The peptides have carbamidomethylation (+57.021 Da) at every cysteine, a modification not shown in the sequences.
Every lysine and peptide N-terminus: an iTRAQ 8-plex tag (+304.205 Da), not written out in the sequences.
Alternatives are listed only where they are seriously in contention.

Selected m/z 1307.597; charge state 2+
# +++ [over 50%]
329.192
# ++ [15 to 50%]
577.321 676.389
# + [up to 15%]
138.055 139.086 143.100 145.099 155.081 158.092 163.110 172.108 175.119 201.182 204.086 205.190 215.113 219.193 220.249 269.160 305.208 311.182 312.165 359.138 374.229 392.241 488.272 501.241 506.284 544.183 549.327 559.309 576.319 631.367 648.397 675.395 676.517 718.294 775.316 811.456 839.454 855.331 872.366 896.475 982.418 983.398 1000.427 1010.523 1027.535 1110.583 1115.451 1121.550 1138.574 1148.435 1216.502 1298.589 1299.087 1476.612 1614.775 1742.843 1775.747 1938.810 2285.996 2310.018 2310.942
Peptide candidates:
  SNAVYGNQPYTDQPGGCGDPGR (confident)
Modifications: only the fixed ones
Elemental formula: C102[13C]7H164N33[15N]O39S
Monoisotopic mass: 2613.1821 Da
Matched intensity: 87%
Bonds covered: 17 of 21
From protein: VWFA domain-containing protein (C7M84_015309, A0A423SR00)
Location: 118-139
Precursor neutral mass: 2613.179 Da
Residues the ladder does not order: P9-Y10, G16-C17, G18-D19, P20-G21
Peak identities:
155.081	int PG
158.092	y_1-NH3
175.119	y_1
215.113	y_2-NH3
311.182	y_3-H2O
312.165	y_3-NH3
329.192	y_3
392.241	b_1
488.272	b_2-H2O
501.241	y_5
506.284	b_2
544.183	int PGGCGD
549.327	a_3
559.309	b_3-H2O
577.321	b_3
648.397	a_4
676.389	b_4
718.294	y_7
775.316	y_8
811.456	a_5
839.454	b_5
855.331	y_9-NH3
872.366	y_9
896.475	b_6
982.418	y_10-H2O
983.398	y_10-NH3
1000.427	y_10
1010.523	b_7
1110.583	a_8
1115.451	y_11
1121.550	b_8-NH3
1138.574	b_8
1216.502	y_12
1298.589	prec-H2O++
1299.087	prec-NH3++
1476.612	y_14
1614.775	b_12
1742.843	b_13
1775.747	y_17
1938.810	y_18
2285.996	b_19

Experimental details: The sample was prepared from Penaeus vannamei. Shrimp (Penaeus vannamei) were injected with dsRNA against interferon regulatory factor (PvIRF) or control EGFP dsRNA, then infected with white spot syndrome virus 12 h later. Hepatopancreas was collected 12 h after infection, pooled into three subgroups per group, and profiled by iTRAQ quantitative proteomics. Digestion protease: trypsin. Mass spectrometer: Q Exactive HF.